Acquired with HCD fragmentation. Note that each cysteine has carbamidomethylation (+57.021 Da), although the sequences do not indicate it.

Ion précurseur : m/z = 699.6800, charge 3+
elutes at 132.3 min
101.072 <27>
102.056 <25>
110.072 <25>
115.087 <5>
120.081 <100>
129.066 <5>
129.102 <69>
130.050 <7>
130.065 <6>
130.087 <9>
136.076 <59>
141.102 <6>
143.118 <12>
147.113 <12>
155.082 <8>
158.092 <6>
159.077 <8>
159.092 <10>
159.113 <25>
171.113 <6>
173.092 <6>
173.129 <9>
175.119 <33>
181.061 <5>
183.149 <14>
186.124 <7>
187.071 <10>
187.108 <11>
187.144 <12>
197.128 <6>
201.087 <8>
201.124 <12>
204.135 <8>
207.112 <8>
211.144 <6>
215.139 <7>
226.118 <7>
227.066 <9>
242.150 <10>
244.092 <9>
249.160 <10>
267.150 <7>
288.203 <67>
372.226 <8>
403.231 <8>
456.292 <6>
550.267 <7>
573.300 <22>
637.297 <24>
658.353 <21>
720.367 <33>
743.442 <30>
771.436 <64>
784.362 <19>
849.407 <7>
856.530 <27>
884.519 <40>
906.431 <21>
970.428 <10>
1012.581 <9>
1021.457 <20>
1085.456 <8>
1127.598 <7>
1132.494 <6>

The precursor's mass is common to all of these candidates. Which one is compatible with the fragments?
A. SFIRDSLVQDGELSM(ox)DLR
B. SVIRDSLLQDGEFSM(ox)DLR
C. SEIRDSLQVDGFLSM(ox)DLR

B
The number of matched b and y ions is 5 for A, 15 for B and 5 for C.

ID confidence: 99%
Labelled peaks: 175.119: y1; 288.203: y2; 403.231: y3; 550.267: y4; 637.297: y5; 784.362: y6; 970.428: y8; 1085.456: y9; 187.108: b2; 456.292: b4; 658.353: b6; 771.436: b7; 884.519: b8; 1012.581: b9; 1127.598: b10; 158.092: y1-NH3; 573.300: y5-CH4SO; 720.367: y6-CH4SO; 849.407: y7-CH4SO; 906.431: y8-CH4SO; 1021.457: y9-CH4SO; 159.113: a2; 743.442: a7; 856.530: a8; 159.077: internal-GE-CO; 173.129: internal-SL-CO; 187.071: internal-GE; 201.124: internal-SL; 242.150: internal-LQ; 244.092: internal-QD; 101.072: immonium Q; 102.056: immonium E; 120.081: immonium F